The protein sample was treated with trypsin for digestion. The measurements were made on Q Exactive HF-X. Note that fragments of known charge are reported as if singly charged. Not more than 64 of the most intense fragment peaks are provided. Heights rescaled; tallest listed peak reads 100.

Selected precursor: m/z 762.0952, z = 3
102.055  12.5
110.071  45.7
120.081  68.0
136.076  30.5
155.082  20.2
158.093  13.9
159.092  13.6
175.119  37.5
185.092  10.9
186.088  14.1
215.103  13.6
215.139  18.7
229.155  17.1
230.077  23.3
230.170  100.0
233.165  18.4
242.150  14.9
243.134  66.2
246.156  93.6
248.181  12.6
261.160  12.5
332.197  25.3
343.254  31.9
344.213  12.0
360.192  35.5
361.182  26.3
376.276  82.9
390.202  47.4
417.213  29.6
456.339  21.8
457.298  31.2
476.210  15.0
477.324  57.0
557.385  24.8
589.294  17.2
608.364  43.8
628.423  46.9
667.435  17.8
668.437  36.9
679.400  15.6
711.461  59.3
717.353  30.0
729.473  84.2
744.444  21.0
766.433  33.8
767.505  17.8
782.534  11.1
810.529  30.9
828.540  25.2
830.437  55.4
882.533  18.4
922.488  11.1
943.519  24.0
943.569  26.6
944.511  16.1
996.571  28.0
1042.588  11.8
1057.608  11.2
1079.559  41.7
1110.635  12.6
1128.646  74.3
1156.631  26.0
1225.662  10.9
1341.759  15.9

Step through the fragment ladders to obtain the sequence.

The precursor ion at m/z 762.0952 carries charge 3+, so its neutral mass is 2283.264 Da.

y ladder, read from the C-terminal end, beginning with water plus a proton (19.018):
y1 175.119: +156.101 = R
y2 246.156: +71.037 = A
y3 361.182: +115.026 = tentatively D
y4 476.210: +115.028 = D
y5 589.294: +113.084 = L/I
y6 717.353: +128.059 = Q
y7 830.437: +113.084 = L/I
y8 943.519: +113.082 = L/I
y9 1042.588: +99.069 = V
y10 1156.631: +114.043 = N
From: last y ion; to: whole peptide (MH+); difference: 1127.64 = residues not identified by this step

Series: b; read from: N-terminus; start: a proton (1.007):
b1 343.254: +342.247 = L/I with the terminal +229.16
b2 456.339: +113.085 = L/I
b3 557.385: +101.046 = T
b4 628.423: +71.038 = A
b5 729.473: +101.050 = T
b6 828.540: +99.067 = V
b7 943.569: +115.029 = D
b8 1057.608: +114.039 = N
b9 1128.646: +71.038 = A
b11 1341.759: +213.113 = a gap (could be G + R, or N + V, in either order)

These singly charged ions give only part of the sequence: [+229.1629]-LLTATVDNANVLLQLD[115.026 Da]AR. Leu and Ile weigh the same, so both are written L.

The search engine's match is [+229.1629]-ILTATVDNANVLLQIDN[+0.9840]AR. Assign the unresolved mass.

- N[+0.9840]: calculated 115.027, observed 115.026
Whole peptide: calculated 2283.264 Da, measured 2283.264.

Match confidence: high, 99%
Assignments: 230.170 cleaved tag, 246.156 y2, 729.473 b5, 1128.646 b9, 711.461 b5-H2O, 830.437 y7, 628.423 b4, 175.119 y1, 343.254 b1, 810.529 b6-H2O, 717.353 y6, 943.569 b7, 361.182 y3, 1156.631 y10, 828.540 b6, 557.385 b3, 943.519 y8, 230.077 int DN, 456.339 b2, 215.139 int LT, 589.294 y5, 1341.759 b11, 476.210 y4, 242.150 int LQ, 186.088 int NA, 158.093 y1-NH3, 215.103 int VD, 1110.635 b9-H2O, 1042.588 y9, 1057.608 b8, 1225.662 b10-NH3